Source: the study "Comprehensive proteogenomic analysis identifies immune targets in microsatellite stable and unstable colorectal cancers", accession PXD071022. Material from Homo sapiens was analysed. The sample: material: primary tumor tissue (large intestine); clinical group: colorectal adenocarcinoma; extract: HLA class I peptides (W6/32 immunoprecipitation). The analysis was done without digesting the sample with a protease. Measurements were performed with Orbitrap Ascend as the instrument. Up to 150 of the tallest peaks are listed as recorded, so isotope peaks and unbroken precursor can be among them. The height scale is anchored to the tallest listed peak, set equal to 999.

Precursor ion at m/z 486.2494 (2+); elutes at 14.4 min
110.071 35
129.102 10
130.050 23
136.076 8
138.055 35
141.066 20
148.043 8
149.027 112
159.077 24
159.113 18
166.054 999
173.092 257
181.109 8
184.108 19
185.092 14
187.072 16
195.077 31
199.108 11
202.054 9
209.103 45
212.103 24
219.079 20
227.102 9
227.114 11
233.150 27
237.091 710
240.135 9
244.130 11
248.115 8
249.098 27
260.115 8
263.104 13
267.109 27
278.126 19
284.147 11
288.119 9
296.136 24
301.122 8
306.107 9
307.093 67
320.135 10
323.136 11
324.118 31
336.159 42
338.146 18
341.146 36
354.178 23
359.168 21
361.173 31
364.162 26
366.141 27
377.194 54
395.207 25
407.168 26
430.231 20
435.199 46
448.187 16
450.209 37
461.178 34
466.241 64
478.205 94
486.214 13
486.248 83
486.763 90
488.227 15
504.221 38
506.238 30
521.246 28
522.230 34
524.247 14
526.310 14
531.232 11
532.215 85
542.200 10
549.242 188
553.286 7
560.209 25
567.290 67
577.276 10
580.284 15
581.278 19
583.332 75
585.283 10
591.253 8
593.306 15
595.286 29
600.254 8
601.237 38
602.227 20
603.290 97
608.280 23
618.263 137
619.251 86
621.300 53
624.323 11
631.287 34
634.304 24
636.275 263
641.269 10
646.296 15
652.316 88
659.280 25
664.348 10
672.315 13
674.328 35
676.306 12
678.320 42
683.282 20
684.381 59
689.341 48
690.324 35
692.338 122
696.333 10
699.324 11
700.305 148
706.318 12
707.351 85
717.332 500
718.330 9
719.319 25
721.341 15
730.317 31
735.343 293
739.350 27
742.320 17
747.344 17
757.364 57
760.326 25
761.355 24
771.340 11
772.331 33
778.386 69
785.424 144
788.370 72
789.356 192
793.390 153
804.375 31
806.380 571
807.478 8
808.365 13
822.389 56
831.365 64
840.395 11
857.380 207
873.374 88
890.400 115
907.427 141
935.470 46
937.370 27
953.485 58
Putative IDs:
- GETTGHRTL, strong
Molecular formula: C39H66N14O15
Precursor error: +1.1 ppm
Share of listed intensity explained: 7%
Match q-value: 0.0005
Source protein: Ubiquinone biosynthesis protein COQ4 homolog, mitochondrial (COQ4, Q9Y3A0)
Taxon: Homo sapiens
Residues whose order the peaks leave open: G1-E2, H6-R7
Ion assignments: imm(H) (110.07) | a2 (159.08) | b2 (187.07) | y2 (233.15) | b3 (288.12) | b7-H2O++ (361.17) | prec++ (486.25) | y4 (526.31) | y5 (583.33) | y6 (684.38) | b7-H2O (721.34) | b7 (739.35) | y7 (785.42) | b8-H2O (822.39) | b8 (840.40)
Another precursor seems to contribute: NPEHASVAM(ox)/2 at m/z 486.22, with y1 (166.05) | b2 (212.10) | y2 (237.09) | y3 (336.16) | b3 (341.15) | b4 (478.21) | b5 (549.24) | y6 (631.29) | b6 (636.28) | b7 (735.34) | y7 (760.33) | b8 (806.38) | y8 (857.38)